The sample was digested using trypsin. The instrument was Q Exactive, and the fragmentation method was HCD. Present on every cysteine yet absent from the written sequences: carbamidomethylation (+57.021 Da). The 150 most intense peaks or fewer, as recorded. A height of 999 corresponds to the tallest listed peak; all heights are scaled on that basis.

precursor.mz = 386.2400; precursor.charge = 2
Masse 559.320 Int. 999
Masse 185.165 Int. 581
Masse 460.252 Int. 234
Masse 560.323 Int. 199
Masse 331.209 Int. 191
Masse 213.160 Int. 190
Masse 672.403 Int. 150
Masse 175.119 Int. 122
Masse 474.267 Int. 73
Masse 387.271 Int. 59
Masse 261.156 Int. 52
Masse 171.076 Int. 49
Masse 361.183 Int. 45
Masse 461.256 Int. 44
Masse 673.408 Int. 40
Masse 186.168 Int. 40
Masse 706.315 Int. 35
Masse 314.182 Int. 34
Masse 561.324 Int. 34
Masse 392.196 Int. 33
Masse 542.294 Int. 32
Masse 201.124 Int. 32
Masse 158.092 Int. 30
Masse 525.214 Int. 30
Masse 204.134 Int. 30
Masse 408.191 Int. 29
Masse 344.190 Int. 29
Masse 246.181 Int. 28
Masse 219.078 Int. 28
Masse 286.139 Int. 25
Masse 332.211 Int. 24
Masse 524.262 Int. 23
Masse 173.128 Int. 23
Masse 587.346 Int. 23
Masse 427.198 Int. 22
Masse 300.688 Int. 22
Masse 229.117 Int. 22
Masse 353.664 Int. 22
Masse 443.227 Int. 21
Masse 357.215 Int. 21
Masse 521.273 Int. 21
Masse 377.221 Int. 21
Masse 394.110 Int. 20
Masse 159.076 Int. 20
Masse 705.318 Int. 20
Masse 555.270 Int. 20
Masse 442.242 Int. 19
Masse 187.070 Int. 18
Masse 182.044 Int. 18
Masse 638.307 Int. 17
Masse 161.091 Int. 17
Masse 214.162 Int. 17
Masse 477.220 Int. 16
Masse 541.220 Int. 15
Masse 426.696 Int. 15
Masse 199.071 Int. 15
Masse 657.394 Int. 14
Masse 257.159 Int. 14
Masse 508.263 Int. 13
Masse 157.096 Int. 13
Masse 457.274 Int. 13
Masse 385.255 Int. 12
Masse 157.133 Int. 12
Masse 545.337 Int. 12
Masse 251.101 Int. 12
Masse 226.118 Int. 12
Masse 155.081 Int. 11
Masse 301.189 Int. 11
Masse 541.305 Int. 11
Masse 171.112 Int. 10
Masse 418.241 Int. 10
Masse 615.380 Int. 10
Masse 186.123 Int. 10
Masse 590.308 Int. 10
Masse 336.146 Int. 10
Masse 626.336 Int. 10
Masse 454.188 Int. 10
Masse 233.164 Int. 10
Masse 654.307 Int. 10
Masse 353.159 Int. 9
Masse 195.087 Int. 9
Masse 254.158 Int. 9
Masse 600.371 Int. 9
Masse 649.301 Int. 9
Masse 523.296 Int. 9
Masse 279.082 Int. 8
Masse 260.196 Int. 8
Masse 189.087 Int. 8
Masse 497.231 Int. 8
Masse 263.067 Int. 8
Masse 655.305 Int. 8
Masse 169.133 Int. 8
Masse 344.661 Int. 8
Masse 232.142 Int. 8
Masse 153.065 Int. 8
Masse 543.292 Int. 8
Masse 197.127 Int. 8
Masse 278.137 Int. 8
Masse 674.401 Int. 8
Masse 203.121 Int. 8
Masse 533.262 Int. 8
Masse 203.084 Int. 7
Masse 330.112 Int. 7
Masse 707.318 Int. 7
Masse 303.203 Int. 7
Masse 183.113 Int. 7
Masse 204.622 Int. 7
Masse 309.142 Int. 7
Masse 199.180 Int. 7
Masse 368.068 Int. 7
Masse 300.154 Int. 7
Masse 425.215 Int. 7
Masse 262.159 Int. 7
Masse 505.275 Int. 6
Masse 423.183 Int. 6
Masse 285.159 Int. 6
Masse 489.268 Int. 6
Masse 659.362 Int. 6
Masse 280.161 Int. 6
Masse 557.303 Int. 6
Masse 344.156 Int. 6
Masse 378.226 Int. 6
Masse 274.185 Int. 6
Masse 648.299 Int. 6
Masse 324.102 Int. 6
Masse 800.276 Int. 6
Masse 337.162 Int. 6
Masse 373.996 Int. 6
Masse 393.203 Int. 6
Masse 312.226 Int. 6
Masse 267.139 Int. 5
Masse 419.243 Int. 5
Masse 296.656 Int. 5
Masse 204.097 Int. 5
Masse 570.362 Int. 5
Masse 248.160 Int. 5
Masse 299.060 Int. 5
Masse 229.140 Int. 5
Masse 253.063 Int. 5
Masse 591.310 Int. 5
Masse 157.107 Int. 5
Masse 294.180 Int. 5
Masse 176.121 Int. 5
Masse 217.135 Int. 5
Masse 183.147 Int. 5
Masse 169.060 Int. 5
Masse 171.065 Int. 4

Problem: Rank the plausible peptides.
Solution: VIVEGVR
Reliability: confident
Could also be: none

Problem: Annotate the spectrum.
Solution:
- 559.320: y5
- 185.165: a2
- 460.252: y4
- 560.323: y5 isotope
- 331.209: y3
- 213.160: b2
- 672.403: y6
- 175.119: y1
- 461.256: y4 isotope
- 673.408: y6 isotope
- 186.168: a2 isotope
- 314.182: y3-NH3
- 561.324: y5 2nd isotope
- 542.294: y5-NH3
- 201.124: int VE-CO
- 158.092: y1-NH3
- 286.139: int VEG
- 332.211: y3 isotope
- 229.117: int VE
- 443.227: y4-NH3
- 159.076: int EG-CO
- 442.242: y4-H2O
- 187.070: int EG
- 214.162: b2 isotope
- 257.159: y2-NH3
- 157.096: int GV
- 541.305: y5-H2O
- 543.292: y5-NH3 isotope
- 280.161: y5²⁺
- 274.185: y2
- 312.226: b3
- 157.107: y1-H2O
- 176.121: y1 isotope
- 169.060: int EG-H2O

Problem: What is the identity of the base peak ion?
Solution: The ion at m/z 559.320 is y5, corresponding to the last 5 residues (VEGVR), charge 1+.